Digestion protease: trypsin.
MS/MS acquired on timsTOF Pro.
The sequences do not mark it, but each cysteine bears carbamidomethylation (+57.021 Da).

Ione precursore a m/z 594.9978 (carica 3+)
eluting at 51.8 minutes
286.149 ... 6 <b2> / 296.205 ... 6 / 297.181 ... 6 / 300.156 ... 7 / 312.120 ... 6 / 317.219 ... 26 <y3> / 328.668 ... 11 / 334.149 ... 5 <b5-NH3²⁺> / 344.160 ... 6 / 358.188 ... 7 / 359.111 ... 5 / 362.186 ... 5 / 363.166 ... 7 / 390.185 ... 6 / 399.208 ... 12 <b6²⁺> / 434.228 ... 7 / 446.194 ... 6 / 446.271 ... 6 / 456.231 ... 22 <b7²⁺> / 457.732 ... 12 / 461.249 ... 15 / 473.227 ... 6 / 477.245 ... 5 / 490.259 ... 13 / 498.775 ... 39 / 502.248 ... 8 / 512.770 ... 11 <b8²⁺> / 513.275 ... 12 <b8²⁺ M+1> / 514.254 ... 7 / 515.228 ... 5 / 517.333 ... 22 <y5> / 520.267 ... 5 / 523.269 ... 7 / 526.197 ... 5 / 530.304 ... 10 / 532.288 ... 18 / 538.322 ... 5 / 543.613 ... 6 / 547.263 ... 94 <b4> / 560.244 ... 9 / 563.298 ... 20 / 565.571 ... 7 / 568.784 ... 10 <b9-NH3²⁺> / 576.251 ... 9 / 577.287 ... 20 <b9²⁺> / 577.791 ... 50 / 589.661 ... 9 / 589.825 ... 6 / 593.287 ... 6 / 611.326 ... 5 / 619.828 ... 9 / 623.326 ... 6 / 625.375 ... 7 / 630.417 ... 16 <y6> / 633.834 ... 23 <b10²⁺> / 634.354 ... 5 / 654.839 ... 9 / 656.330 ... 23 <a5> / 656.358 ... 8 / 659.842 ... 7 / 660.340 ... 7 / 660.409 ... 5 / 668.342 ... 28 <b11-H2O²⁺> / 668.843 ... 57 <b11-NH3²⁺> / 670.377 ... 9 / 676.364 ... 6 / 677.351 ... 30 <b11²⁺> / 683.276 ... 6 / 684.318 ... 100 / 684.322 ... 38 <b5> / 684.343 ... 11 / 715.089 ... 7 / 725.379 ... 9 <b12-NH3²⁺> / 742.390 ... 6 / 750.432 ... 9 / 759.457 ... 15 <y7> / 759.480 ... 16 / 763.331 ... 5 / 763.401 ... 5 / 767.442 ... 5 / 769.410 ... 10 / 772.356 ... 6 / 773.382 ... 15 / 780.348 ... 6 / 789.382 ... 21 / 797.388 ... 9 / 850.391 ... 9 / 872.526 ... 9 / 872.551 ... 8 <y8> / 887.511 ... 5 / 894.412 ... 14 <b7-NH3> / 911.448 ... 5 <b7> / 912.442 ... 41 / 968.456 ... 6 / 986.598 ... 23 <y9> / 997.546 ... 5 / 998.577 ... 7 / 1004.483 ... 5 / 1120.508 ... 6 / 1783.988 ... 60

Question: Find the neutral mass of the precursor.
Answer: Taking the proton mass 1.00728 off the m/z and then multiplying by 3 gives 1781.972 Da.

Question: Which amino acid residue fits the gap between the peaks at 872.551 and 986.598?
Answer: With a residue mass of 114.043, asparagine (N) matches the gap of 114.047.

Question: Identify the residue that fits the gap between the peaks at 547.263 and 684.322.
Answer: The step is 137.059; histidine (H) has residue mass 137.059 and matches it.

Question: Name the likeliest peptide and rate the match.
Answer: REFNHINLELSLLGK 99%

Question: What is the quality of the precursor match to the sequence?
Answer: Error in ppm: -4.1 (calculated m/z 595.0002).

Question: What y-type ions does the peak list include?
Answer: y3, y5, y6, y7, y8 and y9.

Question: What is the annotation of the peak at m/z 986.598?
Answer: Assignment for m/z 986.598: y9, i.e. the last 9 residues (NLELSLLGK), charge 1+.